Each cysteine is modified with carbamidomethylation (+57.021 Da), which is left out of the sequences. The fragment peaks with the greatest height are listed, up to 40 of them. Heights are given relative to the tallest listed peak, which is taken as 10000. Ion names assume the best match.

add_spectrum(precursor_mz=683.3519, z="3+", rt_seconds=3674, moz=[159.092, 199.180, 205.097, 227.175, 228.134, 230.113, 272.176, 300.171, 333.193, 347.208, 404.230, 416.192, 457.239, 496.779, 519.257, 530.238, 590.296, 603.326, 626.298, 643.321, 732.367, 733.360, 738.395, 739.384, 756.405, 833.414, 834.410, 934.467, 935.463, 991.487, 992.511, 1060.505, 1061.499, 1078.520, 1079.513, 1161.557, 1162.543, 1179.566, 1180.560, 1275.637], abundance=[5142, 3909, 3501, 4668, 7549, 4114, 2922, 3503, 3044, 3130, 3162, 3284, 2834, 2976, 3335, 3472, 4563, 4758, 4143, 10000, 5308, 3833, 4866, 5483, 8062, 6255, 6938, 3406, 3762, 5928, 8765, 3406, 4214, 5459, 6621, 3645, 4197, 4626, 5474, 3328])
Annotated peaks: 159.092 = imm(W), 199.180 = LL-28 internal, 227.175 = LL internal, 228.134 = b2, 230.113 = TQ internal, 272.176 = WL-28 internal, 300.171 = WL internal, 333.193 = y2, 404.230 = y3, 416.192 = TQW internal, 457.239 = b4, 530.238 = NTQW internal, 626.298 = b5-17, 643.321 = b5, 732.367 = y6, 738.395 = b6-18, 739.384 = b6-17, 756.405 = b6, 833.414 = y7, 934.467 = y8, 935.463 = y8 13C, 991.487 = y9, 1060.505 = y10-18, 1061.499 = y10-17, 1078.520 = y10, 1161.557 = y11-18, 1162.543 = y11-17, 1179.566 = y11, 1180.560 = y11 13C, 1275.637 = y12-17
Leading candidate: INTQWLLTSGTTE[Methyl]ANAWK
Est. probability: 30%
Measured neutral mass: 2047.034 Da

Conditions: Sample from Homo sapiens. The sample: strain: PC-3; material: cells; extract: streptavidin pull-down of APEX-biotinylated proteins; silac mix: light empty-vector APEX control and heavy APEX-G3BP1. Proteolytic enzyme: trypsin. These are HCD spectra acquired on Orbitrap Fusion Lumos.